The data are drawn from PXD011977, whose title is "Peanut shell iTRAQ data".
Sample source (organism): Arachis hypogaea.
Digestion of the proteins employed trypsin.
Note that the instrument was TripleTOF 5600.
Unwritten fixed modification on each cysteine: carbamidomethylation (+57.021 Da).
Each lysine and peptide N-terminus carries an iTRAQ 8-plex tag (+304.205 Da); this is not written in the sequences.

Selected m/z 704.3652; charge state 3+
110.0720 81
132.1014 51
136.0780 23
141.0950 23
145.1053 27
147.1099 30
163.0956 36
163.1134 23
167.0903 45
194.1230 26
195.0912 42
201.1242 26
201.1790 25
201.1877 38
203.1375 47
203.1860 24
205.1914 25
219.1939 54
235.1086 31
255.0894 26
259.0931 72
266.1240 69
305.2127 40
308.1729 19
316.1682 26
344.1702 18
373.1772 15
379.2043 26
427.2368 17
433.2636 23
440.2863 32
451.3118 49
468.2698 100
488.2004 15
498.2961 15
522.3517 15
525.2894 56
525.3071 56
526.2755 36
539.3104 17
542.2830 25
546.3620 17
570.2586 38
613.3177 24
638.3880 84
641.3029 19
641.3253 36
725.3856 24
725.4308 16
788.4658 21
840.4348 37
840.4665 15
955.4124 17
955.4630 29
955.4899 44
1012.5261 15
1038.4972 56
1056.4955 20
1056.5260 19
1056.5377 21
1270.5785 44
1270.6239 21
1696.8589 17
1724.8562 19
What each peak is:
468.2698  b1
638.3880  b3
110.0720  Imm-H
266.1240  internal GHA
525.2894  b2
1038.4972  b7-H2O
132.1014  y1
203.1375  y2
305.2127  whole tag
840.4348  b5
440.2863  a1
955.4630  b6
379.2043  internal IGHA
136.0780  Imm-Y
1270.6239  b9
308.1729  internal IGH
1056.5260  b7
1724.8562  b13
Putative peptide: YGLSDDTVDFIGHAIAL, probability 0.99
Mods: only the fixed ones | Chemical formula: C89[13C]7H147N22[15N]O30 | Calculated monoisotopic mass: 2110.0889 Da | Backbone bonds with an ion: 10 of 16 | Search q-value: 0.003 | Measured neutral mass: 2110.074 Da | Stretches of unproven order: S4-D5, V8-D9, F10-H13, A14-I15